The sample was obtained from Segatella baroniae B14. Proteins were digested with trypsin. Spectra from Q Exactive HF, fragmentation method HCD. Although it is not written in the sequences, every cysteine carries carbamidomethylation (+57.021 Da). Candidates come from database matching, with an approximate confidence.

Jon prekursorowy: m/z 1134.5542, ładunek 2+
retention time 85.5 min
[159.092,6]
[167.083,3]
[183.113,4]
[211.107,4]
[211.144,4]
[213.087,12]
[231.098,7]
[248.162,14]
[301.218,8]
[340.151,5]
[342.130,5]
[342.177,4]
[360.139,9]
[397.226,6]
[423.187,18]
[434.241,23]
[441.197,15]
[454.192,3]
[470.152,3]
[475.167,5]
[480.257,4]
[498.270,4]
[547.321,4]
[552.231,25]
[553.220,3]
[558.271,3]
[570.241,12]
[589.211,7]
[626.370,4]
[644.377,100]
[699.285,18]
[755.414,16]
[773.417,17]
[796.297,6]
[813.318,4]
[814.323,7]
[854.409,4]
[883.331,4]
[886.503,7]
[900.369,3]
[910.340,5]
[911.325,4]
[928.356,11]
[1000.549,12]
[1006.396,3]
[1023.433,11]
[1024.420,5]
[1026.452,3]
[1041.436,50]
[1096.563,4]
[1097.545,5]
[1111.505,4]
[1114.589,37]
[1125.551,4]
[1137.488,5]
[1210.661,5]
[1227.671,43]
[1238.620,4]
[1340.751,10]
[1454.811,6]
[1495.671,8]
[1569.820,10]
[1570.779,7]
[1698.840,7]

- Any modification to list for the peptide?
  Yep: cyclisation to pyroglutamate on the N-terminus.

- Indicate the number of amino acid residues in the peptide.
  19 amino acid residues.

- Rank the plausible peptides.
  (-17.03)-QVETEEDNIINNIEPLWTK, probability 99%

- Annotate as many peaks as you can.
  644.377 y5; 1041.436 b9; 1227.671 y10; 1114.589 y9; 552.231 b5-H2O; 434.241 y3; 423.187 b4-H2O; 699.285 b6; 773.417 y6; 755.414 y6-H2O; 441.197 b4; 248.162 y2; 1000.549 y8; 213.087 int ET-H2O; 570.241 b5; 1023.433 b9-H2O; 928.356 b8; 1569.820 y13; 1340.751 y11; 360.139 int ETE; 1495.671 b13; 231.098 int ET; 1698.840 y14; 814.323 b7; 886.503 y7; 159.092 immonium W; 1454.811 y12; 397.226 int PLW; 796.297 b7-H2O; 910.340 b8-H2O; 1097.545 y9-NH3; 340.151 b3; 1137.488 b10-NH3; 1210.661 y10-NH3; 475.167 int TEED; 342.130 int ETE-H2O; 1024.420 b9-NH3; 498.270 int PLWT; 911.325 b8-NH3; 626.370 y5-H2O; 547.321 y4; 211.107 b2; 342.177 int INN; 1096.563 y9-H2O; 1125.551 parent-H2O++; 211.144 int PL; 183.113 a2; 553.220 b5-NH3

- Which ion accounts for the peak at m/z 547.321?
  The annotation at m/z 547.321 is y4, which stands for the last 4 residues (LWTK), charge 1+.